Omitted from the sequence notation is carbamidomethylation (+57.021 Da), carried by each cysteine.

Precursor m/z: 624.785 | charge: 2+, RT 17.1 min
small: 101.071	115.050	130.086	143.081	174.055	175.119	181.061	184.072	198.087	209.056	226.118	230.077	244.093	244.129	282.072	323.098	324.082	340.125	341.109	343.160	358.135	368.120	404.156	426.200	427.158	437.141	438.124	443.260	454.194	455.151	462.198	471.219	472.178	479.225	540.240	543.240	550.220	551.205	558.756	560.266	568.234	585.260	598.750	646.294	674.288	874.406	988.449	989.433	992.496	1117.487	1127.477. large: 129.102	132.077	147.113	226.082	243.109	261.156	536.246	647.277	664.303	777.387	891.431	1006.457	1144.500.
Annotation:
147.113  y1 +K
261.156  y2 +N
479.225  y3 +W[+31.9898]
536.246  y4 +G
664.303  y5 +Q
777.387  y6 +L
891.431  y7 +N
1006.457  y8 +D
243.109  b2 +NQ
358.135  b3 +D
472.178  b4 +N
585.260  b5 +L
129.102  y1-H2O
130.086  y1-NH3
244.129  y2-NH3
462.198  y3-NH3
647.277  y5-NH3
874.406  y7-NH3
988.449  y8-H2O
989.433  y8-NH3
1117.487  y9-NH3
558.756  y9-H2O++
226.082  b2-NH3
340.125  b3-H2O
341.109  b3-NH3
455.151  b4-NH3
568.234  b5-NH3
230.077  int(DN)
244.093  int(QD)
343.160  int(DNL)
404.156  int(QGW[+31.9898])
471.219  int(QDNL)
101.071  immonium Q
What it could be:
1. NQDNLQGW[+31.9898]NK, 0.90
Molecular formula: C51H77N17O20; Explained intensity: 69%; Bonds covered: 8 of 9; Protein's organism: Homo sapiens; Order taken from the database: N1-Q2

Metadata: In terms of species, the sample is from Homo sapiens. The sample: material: right atrium biopsy; clinical group: mitral valve regurgitation; fraction: 8. The protein sample was treated with trypsin for digestion. These are HCD spectra acquired on Q Exactive.